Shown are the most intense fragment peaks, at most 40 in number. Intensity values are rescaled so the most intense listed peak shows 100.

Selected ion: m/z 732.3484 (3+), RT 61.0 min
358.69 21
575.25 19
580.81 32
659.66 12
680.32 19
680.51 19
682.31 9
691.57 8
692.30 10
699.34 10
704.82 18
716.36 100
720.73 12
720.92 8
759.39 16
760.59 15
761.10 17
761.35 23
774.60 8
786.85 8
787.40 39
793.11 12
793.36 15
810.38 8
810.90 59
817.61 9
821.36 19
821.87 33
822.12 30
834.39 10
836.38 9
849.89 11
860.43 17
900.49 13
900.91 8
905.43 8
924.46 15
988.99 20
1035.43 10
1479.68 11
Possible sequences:
1. SMEQVCGGDKPYIAPSDLER	0.90
Modified residues: none
Calculated mass: 2194.0035 Da
Precursor mass error: +9.1 ppm
Share of listed intensity explained: 56%
Protein match: Atlastin-2 (ATL2, Q8NHH9)
Stretches of unproven order: S1-M2, G7-K10, P11-Y12, P15-R20
Fragment assignments: 358.69 (y6++), 575.25 (b5+), 580.81 (y10++), 659.66 (y18+++), 699.34 (y6-NH3+), 704.82 (b13++), 716.36 (y6+), 759.39 (y14++), 787.40 (y7+), 810.90 (y15++), 860.43 (y16++), 900.49 (y8+), 924.46 (y17++), 988.99 (y18++), 1035.43 (b10+), 1479.68 (b14+)

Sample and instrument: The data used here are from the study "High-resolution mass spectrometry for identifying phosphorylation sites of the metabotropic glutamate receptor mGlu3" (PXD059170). This sample is of Homo sapiens origin. Conditions of this sample: strain: HEK293F; material: purified mGlu3-beta-arrestin1-scFv30 protein complex; genotype: co-expression of FLAG-mGlu3, beta-arrestin1-scFv30 and GRK2; medium: SMM293-TII expression medium; time: 48 h post-transfection; extract: Fe-NTA phosphopeptide enrichment of tryptic digest. Enzyme: trypsin. The spectra come from Orbitrap Fusion, and fragmentation was by CID.